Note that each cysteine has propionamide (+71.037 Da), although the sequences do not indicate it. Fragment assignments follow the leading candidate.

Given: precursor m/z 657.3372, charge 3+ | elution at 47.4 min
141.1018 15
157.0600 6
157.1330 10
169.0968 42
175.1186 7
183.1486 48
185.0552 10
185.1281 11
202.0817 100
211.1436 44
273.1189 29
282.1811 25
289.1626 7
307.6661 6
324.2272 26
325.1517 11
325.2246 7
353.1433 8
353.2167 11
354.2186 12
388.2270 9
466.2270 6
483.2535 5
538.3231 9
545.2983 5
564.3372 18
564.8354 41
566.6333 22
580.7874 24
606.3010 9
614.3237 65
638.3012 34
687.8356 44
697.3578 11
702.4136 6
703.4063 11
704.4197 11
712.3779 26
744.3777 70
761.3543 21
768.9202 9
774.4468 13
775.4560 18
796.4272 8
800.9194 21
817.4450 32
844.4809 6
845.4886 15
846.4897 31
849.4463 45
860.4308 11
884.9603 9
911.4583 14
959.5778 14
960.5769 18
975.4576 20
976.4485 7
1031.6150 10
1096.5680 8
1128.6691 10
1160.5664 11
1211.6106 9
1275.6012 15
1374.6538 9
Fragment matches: 175.12 [y1]; 289.16 [y2]; 388.23 [y3]; 614.32 [y5]; 307.67 [y5(2+)]; 761.35 [y6]; 860.43 [y7]; 975.46 [y8]; 1160.57 [y10]; 580.79 [y10(2+)]; 1275.60 [y11]; 638.30 [y11(2+)]; 1374.65 [y12]; 687.84 [y12(2+)]; 744.38 [y13(2+)]; 800.92 [y14(2+)]; 849.45 [y15(2+)]; 566.63 [y15(3+)]; 884.96 [y16(2+)]; 202.08 [b2]; 273.12 [b3]; 483.25 [b5]; 697.36 [y6-CH4SO]; 796.43 [y7-CH4SO]; 911.46 [y8-CH4SO]; 1096.57 [y10-CH4SO]; 606.30 [y11-CH4SO(2+)]; 712.38 [y13-CH4SO(2+)]; 768.92 [y14-CH4SO(2+)]; 817.45 [y15-CH4SO(2+)]; 185.06 [b2-NH3]; 353.14 [b4-NH3]; 466.23 [b5-NH3]; 141.10 [internal AP-CO]; 169.10 [internal AP]; 183.15 [internal PI-CO]; 211.14 [internal PI]; 282.18 [internal API]; 324.23 [internal PIL]; 538.32 [internal PILVD]
Possible peptides:
1. SNAPILVDGKDVM(ox)PEVNR	99%
Mods: oxidation on M13; Chemical formula: C83H140N24O29S; Calculated monoisotopic mass: 1968.9939 Da; Matched intensity: 75%; Cleavages seen: 14 of 17; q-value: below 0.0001; Protein: Glucose-6-phosphate isomerase (GPI, Q3ZBD7); Residues: 107-124; Protein's organism: Bos taurus; Precursor neutral mass: 1968.990 Da; Residues whose order the peaks leave open: S1-N2, G9-K10, P14-E15

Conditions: The sample derives from Bos taurus. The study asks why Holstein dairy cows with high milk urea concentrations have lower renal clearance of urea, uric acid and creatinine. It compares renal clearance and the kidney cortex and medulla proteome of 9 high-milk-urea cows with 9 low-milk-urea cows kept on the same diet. Experimental condition: strain: German Holstein; material: kidney cortex and medulla; medium: total mixed ration, 15% crude protein. Proteolysis was carried out with trypsin. Tandem mass spectra were obtained on Q Exactive HF.